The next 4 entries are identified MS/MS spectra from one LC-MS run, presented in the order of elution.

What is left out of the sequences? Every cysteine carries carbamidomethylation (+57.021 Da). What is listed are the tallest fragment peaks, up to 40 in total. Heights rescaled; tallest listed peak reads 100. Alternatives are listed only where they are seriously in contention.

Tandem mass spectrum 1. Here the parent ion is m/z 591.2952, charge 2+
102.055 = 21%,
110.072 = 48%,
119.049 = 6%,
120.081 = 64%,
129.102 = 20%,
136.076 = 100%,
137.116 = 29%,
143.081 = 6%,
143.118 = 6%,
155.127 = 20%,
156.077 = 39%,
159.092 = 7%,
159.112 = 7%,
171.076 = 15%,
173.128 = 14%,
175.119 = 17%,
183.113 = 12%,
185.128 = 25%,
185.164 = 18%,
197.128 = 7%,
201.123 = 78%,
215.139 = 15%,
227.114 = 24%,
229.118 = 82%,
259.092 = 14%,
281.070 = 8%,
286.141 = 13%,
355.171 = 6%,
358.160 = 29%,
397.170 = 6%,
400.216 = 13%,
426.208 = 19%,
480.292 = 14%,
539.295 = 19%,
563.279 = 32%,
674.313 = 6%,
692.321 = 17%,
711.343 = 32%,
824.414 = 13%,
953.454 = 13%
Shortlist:
  VEELGDLAQAH, probability 99%
Precursor error: +2.9 ppm; Intensity explained: 48%; Species: Homo sapiens; Neutral mass: 1180.576 Da
What each peak is:
102.055 = 21% <imm(E)>,
110.072 = 48% <imm(H)>,
119.049 = 6% <n/a>,
120.081 = 64% <n/a>,
129.102 = 20% <n/a>,
136.076 = 100% <n/a>,
137.116 = 29% <n/a>,
143.081 = 6% <n/a>,
143.118 = 6% <n/a>,
155.127 = 20% <n/a>,
156.077 = 39% <y1>,
159.092 = 7% <n/a>,
159.112 = 7% <n/a>,
171.076 = 15% <n/a>,
173.128 = 14% <n/a>,
175.119 = 17% <n/a>,
183.113 = 12% <n/a>,
185.128 = 25% <int(LA)>,
185.164 = 18% <n/a>,
197.128 = 7% <n/a>,
201.123 = 78% <a2>,
215.139 = 15% <n/a>,
227.114 = 24% <y2>,
229.118 = 82% <b2>,
259.092 = 14% <int(EE)>,
281.070 = 8% <n/a>,
286.141 = 13% <int(LGD)>,
355.171 = 6% <y3>,
358.160 = 29% <b3>,
397.170 = 6% <n/a>,
400.216 = 13% <n/a>,
426.208 = 19% <y4>,
480.292 = 14% <n/a>,
539.295 = 19% <y5>,
563.279 = 32% <n/a>,
674.313 = 6% <n/a>,
692.321 = 17% <n/a>,
711.343 = 32% <y7>,
824.414 = 13% <n/a>,
953.454 = 13% <n/a>

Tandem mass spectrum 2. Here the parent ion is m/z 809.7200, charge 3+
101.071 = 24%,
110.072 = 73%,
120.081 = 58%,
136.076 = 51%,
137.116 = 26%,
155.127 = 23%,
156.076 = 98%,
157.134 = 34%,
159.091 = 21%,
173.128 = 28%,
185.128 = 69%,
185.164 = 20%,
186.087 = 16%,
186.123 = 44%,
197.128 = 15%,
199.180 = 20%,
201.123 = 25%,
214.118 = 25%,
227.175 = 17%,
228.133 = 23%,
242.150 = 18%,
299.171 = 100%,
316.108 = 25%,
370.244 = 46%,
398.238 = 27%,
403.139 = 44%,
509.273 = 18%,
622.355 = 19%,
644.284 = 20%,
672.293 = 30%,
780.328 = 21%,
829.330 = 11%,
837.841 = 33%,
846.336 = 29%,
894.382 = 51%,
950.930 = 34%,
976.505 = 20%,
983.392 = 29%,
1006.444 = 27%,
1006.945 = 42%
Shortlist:
  LANVQLLDTDGGFVHSDGAISCH as its M+1 isotope, probability 90%
Intensity explained: 86%; Species: Homo sapiens; Neutral mass: 2426.138 Da (M+1 peak)
What each peak is:
101.071 = 24% <imm(Q)>,
110.072 = 73% <imm(H)>,
120.081 = 58% <imm(F)>,
136.076 = 51% <n/a>,
137.116 = 26% <n/a>,
155.127 = 23% <n/a>,
156.076 = 98% <y1>,
157.134 = 34% <a2>,
159.091 = 21% <n/a>,
173.128 = 28% <int(IS-CO)>,
185.128 = 69% <b2>,
185.164 = 20% <n/a>,
186.087 = 16% <int(AN)>,
186.123 = 44% <int(NV-CO)>,
197.128 = 15% <n/a>,
199.180 = 20% <int(LL-CO)>,
201.123 = 25% <int(IS)>,
214.118 = 25% <int(NV)>,
227.175 = 17% <int(LL)>,
228.133 = 23% <int(VQ)>,
242.150 = 18% <int(QL)>,
299.171 = 100% <b3>,
316.108 = 25% <y2>,
370.244 = 46% <a4>,
398.238 = 27% <b4>,
403.139 = 44% <y3>,
509.273 = 18% <b5-NH3>,
622.355 = 19% <b6-NH3>,
644.284 = 20% <y6>,
672.293 = 30% <y13++>,
780.328 = 21% <y15++>,
829.330 = 11% <n/a>,
837.841 = 33% <y16++>,
846.336 = 29% <y8>,
894.382 = 51% <y17++>,
950.930 = 34% <y18++>,
976.505 = 20% <n/a>,
983.392 = 29% <y9>,
1006.444 = 27% <y19-NH3++>,
1006.945 = 42% <y19-NH3++ iso1>

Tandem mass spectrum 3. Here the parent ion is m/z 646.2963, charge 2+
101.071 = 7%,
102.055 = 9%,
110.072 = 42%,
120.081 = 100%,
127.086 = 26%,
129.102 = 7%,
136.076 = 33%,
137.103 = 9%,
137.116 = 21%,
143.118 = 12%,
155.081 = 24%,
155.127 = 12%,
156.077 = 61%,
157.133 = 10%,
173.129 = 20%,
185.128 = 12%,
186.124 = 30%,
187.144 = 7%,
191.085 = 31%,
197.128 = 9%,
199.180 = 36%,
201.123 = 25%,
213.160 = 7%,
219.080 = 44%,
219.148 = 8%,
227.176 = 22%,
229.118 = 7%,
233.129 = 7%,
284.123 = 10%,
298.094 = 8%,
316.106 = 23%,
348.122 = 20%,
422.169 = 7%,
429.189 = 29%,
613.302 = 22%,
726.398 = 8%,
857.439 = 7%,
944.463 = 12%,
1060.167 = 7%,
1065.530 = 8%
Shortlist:
  M(ox)AESMLAILCH, probability 99%
Precursor error: +0.8 ppm; Intensity explained: 44%; Species: Homo sapiens; Neutral mass: 1290.578 Da
What each peak is:
101.071 = 7% <n/a>,
102.055 = 9% <imm(E)>,
110.072 = 42% <imm(H)>,
120.081 = 100% <n/a>,
127.086 = 26% <n/a>,
129.102 = 7% <n/a>,
136.076 = 33% <n/a>,
137.103 = 9% <n/a>,
137.116 = 21% <n/a>,
143.118 = 12% <n/a>,
155.081 = 24% <b2-CH4SO>,
155.127 = 12% <n/a>,
156.077 = 61% <y1>,
157.133 = 10% <n/a>,
173.129 = 20% <n/a>,
185.128 = 12% <n/a>,
186.124 = 30% <n/a>,
187.144 = 7% <n/a>,
191.085 = 31% <a2>,
197.128 = 9% <n/a>,
199.180 = 36% <n/a>,
201.123 = 25% <n/a>,
213.160 = 7% <n/a>,
219.080 = 44% <b2>,
219.148 = 8% <n/a>,
227.176 = 22% <n/a>,
229.118 = 7% <n/a>,
233.129 = 7% <n/a>,
284.123 = 10% <b3-CH4SO>,
298.094 = 8% <y2-H2O>,
316.106 = 23% <y2>,
348.122 = 20% <b3>,
422.169 = 7% <n/a>,
429.189 = 29% <y3>,
613.302 = 22% <y5>,
726.398 = 8% <y6>,
857.439 = 7% <y7>,
944.463 = 12% <y8>,
1060.167 = 7% <n/a>,
1065.530 = 8% <n/a>

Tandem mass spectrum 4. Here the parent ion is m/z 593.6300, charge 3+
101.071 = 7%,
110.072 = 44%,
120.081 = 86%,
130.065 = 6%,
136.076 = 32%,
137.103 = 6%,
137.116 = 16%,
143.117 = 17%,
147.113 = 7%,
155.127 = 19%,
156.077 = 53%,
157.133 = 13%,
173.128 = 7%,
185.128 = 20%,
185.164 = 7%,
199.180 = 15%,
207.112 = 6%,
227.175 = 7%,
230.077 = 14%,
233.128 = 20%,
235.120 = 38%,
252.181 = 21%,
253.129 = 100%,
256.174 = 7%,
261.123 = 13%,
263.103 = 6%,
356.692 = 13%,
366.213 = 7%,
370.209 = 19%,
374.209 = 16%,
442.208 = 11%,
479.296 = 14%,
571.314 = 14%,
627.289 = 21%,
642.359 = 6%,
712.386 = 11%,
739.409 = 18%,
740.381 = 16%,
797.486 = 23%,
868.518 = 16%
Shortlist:
  FDVHQLANDPYLLPH, probability 90%
Precursor error: -6.0 ppm; Intensity explained: 74%; Species: Homo sapiens; Neutral mass: 1777.868 Da
What each peak is:
101.071 = 7% <imm(Q)>,
110.072 = 44% <imm(H)>,
120.081 = 86% <imm(F)>,
130.065 = 6% <n/a>,
136.076 = 32% <imm(Y)>,
137.103 = 6% <n/a>,
137.116 = 16% <n/a>,
143.117 = 17% <n/a>,
147.113 = 7% <n/a>,
155.127 = 19% <n/a>,
156.077 = 53% <y1>,
157.133 = 13% <int(LA-CO)>,
173.128 = 7% <n/a>,
185.128 = 20% <int(LA)>,
185.164 = 7% <n/a>,
199.180 = 15% <int(LL-CO)>,
207.112 = 6% <n/a>,
227.175 = 7% <int(LL)>,
230.077 = 14% <int(ND)>,
233.128 = 20% <int(PY-CO)>,
235.120 = 38% <y2-H2O>,
252.181 = 21% <n/a>,
253.129 = 100% <y2>,
256.174 = 7% <n/a>,
261.123 = 13% <int(PY)>,
263.103 = 6% <b2>,
356.692 = 13% <n/a>,
366.213 = 7% <y3>,
370.209 = 19% <y6++>,
374.209 = 16% <int(PYL)>,
442.208 = 11% <n/a>,
479.296 = 14% <y4>,
571.314 = 14% <n/a>,
627.289 = 21% <b5>,
642.359 = 6% <y5>,
712.386 = 11% <n/a>,
739.409 = 18% <y6>,
740.381 = 16% <b6>,
797.486 = 23% <n/a>,
868.518 = 16% <n/a>

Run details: The origin of the sample is Homo sapiens. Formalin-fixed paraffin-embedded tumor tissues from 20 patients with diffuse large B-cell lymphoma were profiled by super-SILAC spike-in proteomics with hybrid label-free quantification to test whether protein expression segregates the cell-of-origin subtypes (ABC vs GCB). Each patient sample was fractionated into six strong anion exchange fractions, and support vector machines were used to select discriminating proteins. Experimental condition: material: formalin-fixed paraffin-embedded tumor tissue; clinical group: diffuse large B-cell lymphoma; mixed: patient tumor and super-SILAC cell line standard; extract: tryptic peptides, strong anion exchange fractionation. The fragmentation method was HCD.